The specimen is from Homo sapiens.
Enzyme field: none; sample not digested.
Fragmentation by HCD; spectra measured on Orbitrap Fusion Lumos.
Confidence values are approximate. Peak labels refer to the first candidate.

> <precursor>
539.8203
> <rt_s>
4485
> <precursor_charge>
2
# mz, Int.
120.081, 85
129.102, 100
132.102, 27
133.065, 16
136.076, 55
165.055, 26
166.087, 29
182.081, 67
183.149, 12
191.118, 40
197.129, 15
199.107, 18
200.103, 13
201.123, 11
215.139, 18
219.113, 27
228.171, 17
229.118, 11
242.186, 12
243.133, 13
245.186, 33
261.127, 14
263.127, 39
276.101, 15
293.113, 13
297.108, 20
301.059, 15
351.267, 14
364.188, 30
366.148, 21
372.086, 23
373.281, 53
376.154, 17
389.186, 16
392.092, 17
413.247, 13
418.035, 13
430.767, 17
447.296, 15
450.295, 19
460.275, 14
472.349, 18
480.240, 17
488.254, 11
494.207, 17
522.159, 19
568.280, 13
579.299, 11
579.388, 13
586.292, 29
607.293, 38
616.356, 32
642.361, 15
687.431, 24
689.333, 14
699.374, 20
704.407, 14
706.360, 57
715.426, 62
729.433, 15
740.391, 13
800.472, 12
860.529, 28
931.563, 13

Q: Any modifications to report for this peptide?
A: Modified: yes (oxidation on M3).

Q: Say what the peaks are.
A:
132.102 → y1
245.186 → y2
373.281 → y3
472.349 → y4
860.529 → y7
430.767 → y7++
931.563 → y8
219.113 → b2
366.148 → b3
494.207 → b4
607.293 → b5
706.360 → b6
642.361 → b6-CH4SO
689.333 → b6-NH3
191.118 → a2
579.299 → a5
389.186 → int M[Oxidation]QL
488.254 → int M[Oxidation]QLV
120.081 → Imm-F

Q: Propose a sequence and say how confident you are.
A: FAM[Oxidation]QLVKIL - 99%

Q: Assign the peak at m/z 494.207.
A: The ion at m/z 494.207 is b4, corresponding to the first 4 residues (FAMQ), charge 1+.

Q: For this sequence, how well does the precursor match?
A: Since the calculated m/z is 539.8201, the error works out to +0.4 ppm.

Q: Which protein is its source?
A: CCR4-NOT transcription complex subunit 1 (CNOT1, A5YKK6), residues 1761 to 1769.